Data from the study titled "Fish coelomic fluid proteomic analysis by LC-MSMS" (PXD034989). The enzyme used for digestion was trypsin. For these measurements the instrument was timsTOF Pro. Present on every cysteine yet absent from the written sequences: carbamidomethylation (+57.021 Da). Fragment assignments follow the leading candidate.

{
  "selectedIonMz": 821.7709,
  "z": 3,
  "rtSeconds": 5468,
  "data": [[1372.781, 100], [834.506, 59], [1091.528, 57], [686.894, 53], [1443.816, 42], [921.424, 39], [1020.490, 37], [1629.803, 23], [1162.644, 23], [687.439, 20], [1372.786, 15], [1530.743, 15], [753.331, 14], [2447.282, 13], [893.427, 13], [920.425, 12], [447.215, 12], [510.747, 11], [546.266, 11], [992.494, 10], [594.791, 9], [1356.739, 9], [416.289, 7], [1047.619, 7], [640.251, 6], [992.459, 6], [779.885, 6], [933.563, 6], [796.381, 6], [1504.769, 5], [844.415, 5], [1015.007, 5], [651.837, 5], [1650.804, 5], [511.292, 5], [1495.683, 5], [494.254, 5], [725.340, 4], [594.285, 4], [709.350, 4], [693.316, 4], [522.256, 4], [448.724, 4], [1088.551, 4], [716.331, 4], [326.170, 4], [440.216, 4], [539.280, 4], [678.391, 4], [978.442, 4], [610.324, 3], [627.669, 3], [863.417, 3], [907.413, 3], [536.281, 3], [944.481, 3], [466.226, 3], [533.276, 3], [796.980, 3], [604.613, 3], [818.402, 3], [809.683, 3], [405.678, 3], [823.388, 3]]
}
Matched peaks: y4 416.289; y7 687.439; y8 834.506; y10 1047.619; y11 1162.644; y13 1372.781; y13^2 686.894; y14 1443.816; b5 536.281; b7 753.331; b9 921.424; b10 1020.490; b10^2 510.747; b11 1091.528; b11^2 546.266; b12^2 594.791; b15 1530.743; b16 1629.803; a7 725.340; a9 893.427; a10 992.494; internal PID 326.170; internal PIDN 440.216; internal PIDNV 539.280
Shortlist:
1. LDGIHGCPAVAPIDNVFGTLGLVK (prob. 99%)
Error: -3.4 ppm | Intensity explained: 73% | Backbone bonds with an ion: 12 of 23 | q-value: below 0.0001 | Observed mass: 2462.291 Da | Order not shown by the fragments: L1-H5, G6-C7, P8-A9, G18-L20, G21-K24